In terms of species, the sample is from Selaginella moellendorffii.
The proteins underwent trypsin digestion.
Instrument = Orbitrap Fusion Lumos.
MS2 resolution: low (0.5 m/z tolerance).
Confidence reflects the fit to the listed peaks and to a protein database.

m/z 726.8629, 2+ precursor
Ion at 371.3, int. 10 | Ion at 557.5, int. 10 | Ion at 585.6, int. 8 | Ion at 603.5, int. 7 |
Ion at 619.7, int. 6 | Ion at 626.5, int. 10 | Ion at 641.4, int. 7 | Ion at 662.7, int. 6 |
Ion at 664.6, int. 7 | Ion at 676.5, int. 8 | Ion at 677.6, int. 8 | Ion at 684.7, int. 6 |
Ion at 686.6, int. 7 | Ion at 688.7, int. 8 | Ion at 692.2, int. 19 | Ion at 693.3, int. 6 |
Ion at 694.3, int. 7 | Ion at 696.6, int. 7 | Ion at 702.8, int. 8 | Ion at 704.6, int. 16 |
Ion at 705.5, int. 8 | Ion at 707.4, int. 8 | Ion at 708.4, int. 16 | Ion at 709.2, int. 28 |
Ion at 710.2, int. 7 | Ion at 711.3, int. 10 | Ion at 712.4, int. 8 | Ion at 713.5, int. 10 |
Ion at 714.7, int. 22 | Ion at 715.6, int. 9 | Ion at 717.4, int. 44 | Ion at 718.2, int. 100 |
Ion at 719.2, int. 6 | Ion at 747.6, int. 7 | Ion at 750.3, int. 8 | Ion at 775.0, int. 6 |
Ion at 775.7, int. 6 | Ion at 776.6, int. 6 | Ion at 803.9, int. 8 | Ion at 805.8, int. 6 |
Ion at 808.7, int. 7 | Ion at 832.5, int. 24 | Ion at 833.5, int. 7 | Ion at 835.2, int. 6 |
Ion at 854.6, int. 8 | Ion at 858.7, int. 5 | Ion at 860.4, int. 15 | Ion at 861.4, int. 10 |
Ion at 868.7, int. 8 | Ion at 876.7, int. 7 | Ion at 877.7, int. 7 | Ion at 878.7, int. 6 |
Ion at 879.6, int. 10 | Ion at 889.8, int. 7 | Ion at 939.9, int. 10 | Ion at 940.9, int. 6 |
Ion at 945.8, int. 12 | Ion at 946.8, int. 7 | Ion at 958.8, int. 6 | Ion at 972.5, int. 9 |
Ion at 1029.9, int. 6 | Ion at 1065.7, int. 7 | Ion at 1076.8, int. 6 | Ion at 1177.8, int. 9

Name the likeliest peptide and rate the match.
QFTMLQM[Oxidation]WPVR, 99%

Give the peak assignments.
- 718.2: prec-H2O 2+
- 832.5: y(6)
- 704.6: y(5)
- 945.8: y(7)
- 371.3: y(3)
- 557.5: y(4)
- 879.6: b(7)-NH3
- 1177.8: y(9)
- 705.5: y(5) isotope
- 833.5: y(6) isotope
- 1065.7: b(8)-NH3
- 603.5: b(5)-H2O
- 946.8: y(7) isotope
- 1076.8: y(8)

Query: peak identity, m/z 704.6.
The signal at m/z 704.6 is annotated y(5): the last 5 residues (MWPVR), charge 1+.

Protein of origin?
V-type proton ATPase catalytic subunit A (SELMODRAFT_169650, D8RAI7), residues 199 to 209 (other genes whose proteins hold it: 1).

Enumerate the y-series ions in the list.
y3, y4, y5, y6, y7, y8 and y9.